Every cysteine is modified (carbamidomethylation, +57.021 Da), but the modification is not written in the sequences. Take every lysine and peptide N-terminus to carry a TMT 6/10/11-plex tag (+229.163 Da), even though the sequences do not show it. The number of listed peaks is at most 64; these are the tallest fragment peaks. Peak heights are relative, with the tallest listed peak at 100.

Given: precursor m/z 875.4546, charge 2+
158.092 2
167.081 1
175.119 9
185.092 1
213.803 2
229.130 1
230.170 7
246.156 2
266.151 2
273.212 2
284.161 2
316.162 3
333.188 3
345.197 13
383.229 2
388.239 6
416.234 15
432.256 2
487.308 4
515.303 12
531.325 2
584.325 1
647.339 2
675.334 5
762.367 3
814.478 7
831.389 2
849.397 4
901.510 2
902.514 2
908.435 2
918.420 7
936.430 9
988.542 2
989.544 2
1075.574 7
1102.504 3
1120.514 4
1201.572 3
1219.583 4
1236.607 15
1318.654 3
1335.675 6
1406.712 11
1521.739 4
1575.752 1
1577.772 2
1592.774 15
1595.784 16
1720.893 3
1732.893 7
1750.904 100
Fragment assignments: y1-17 at 158.09; y1 at 175.12; y2-17 at 229.13; intact tag at 230.17; y2 at 246.16; internal PSV-18 at 266.15; internal PSV at 284.16; y3-17 at 316.16; y3 at 333.19; b1 at 345.20; internal PSVV at 383.23; a2 at 388.24; b2 at 416.23; y4 at 432.26; a3 at 487.31; b3 at 515.30; y5 at 531.33; a4 at 647.34; b4 at 675.33; b5 at 762.37; y8 at 814.48; b6-18 at 831.39; b6 at 849.40; y9 at 901.51; a7 at 908.44; b7-18 at 918.42; b7 at 936.43; y10 at 988.54; y11 at 1075.57; b9-18 at 1102.50; b9 at 1120.51; b10-18 at 1201.57; b10 at 1219.58; b11 at 1318.65
Interpretation: DAVCSSSPSVVVSAR
Est. probability: 99%
Chemical formula: C69[13C]4H125N20[15N]O26S; Monoisotopic mass: 1748.8930 Da; Precursor error: +0.9 ppm; Share of listed intensity explained: 44%; Bond coverage: 13 of 14; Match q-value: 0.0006; Source protein: Desmoglein-3 (DSG3, P32926); Species: Homo sapiens; Precursor neutral mass: 1748.895 Da; Residues the ladder does not order: P8-S9

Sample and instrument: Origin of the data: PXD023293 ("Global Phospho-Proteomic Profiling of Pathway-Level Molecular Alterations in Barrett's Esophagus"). This one is from Homo sapiens. Sample conditions: material: esophageal biopsy; multiplexed: Barrett's esophagus, paired adjacent normal and non-Barrett's control biopsies. Digestion: trypsin. MS instrument: Q Exactive HF-X. Where isotope peaks gave a fragment's charge, it was converted to its singly charged m/z.